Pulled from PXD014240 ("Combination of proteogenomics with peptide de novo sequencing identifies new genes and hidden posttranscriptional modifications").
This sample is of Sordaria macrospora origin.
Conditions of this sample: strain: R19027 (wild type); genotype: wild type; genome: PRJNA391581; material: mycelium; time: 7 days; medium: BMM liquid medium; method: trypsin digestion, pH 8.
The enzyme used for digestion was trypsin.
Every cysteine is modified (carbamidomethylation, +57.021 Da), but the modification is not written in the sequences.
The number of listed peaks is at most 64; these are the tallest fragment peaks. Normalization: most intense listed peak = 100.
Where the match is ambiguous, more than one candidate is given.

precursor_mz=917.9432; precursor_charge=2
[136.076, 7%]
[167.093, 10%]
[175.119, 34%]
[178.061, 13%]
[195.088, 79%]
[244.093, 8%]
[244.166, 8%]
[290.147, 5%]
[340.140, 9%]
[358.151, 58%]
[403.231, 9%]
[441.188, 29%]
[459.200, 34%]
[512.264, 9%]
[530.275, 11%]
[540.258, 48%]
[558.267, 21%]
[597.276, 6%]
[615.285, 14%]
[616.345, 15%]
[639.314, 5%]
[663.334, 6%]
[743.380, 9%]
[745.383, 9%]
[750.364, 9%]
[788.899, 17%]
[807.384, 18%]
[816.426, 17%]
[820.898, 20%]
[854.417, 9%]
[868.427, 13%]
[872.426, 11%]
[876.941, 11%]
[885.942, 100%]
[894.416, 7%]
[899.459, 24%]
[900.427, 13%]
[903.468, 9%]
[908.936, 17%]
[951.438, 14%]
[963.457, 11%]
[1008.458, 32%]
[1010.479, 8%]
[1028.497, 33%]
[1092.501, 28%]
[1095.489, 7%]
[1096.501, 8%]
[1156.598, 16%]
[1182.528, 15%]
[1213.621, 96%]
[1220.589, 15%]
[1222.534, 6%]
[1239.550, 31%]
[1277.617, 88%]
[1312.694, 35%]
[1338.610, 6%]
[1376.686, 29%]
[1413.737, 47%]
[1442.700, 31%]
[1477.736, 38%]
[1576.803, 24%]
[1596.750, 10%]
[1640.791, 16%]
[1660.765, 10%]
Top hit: GHYTVGKEM[Oxidation]AENVLDR (high, 99%)
Formula: C77H123N23O27S | Calculated mass: 1833.8679 Da | Explained intensity: 80% | Cleavages seen: 13 of 15 | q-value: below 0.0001 | Protein match: Tubulin alpha chain (SMACR_04628, A0A8S9A4Y9) | Location: 107-122
Annotation:
m/z 136.076: immonium Y
m/z 167.093: a2
m/z 175.119: y1
m/z 195.088: b2
m/z 244.093: internal EN
m/z 290.147: y2
m/z 340.140: b3-H2O
m/z 358.151: b3
m/z 403.231: y3
m/z 441.188: b4-H2O
m/z 459.200: b4
m/z 530.275: a5
m/z 540.258: b5-H2O
m/z 558.267: b5
m/z 597.276: b6-H2O
m/z 615.285: b6
m/z 616.345: y5
m/z 639.314: y11 2+
m/z 743.380: b7
m/z 745.383: y6
m/z 788.899: y14-CH4SO 2+
m/z 816.426: y7
m/z 820.898: y14 2+
m/z 854.417: b8-H2O
m/z 872.426: b8
m/z 885.942: parent-CH4SO 2+
m/z 899.459: y8-CH4SO
m/z 908.936: parent-H2O 2+
m/z 963.457: y8
m/z 1028.497: y9-CH4SO
m/z 1092.501: y9
m/z 1156.598: y10-CH4SO
m/z 1213.621: y11-CH4SO
m/z 1220.589: y10
m/z 1277.617: y11
m/z 1312.694: y12-CH4SO
m/z 1376.686: y12
m/z 1413.737: y13-CH4SO
m/z 1477.736: y13
m/z 1576.803: y14-CH4SO
m/z 1640.791: y14
m/z 1660.765: b15